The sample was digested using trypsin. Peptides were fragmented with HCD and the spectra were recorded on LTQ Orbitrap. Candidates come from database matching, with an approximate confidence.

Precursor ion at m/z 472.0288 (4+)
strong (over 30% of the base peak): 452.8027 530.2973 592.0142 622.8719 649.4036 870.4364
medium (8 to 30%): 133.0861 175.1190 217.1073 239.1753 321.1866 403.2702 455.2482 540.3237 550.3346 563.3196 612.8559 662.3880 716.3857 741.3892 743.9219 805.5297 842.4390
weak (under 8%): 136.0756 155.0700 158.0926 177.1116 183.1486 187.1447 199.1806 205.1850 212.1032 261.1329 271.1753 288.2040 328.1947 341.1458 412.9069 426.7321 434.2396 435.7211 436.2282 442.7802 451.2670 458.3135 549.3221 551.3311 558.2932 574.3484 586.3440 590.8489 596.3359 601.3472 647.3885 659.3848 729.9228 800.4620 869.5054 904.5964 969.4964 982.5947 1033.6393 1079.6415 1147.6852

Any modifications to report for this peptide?
Yes. To report: dimethylation on the N-terminus, dimethylation on K3 and dimethylation on K10.

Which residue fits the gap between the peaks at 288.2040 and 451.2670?
The residue mass of tyrosine (Y) is 163.0633, which matches the gap of 163.0630.

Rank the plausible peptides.
1. [+28.0313]-PPK[+28.0313]FDPNEVK[+28.0313]VVYLR, 90%

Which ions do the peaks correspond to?
136.0756 is imm. Y, 158.0926 is y1-NH3, 175.1190 is y1, 271.1753 is y2-NH3, 288.2040 is y2, 321.1866 is b5²⁺, 341.1458 is int(PNE), 403.2702 is y6²⁺, 412.9069 is b10³⁺, 426.7321 is b7²⁺, 434.2396 is y3-NH3, 451.2670 is y3, 452.8027 is y7²⁺, 550.3346 is y4, 574.3484 is y9²⁺, 622.8719 is y10²⁺, 649.4036 is y5, 659.3848 is b11-H2O²⁺, 805.5297 is y6, 904.5964 is y7, 1033.6393 is y8, 1147.6852 is y9

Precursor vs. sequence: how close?
The m/z calculates to 472.0291, so the error is -0.6 ppm.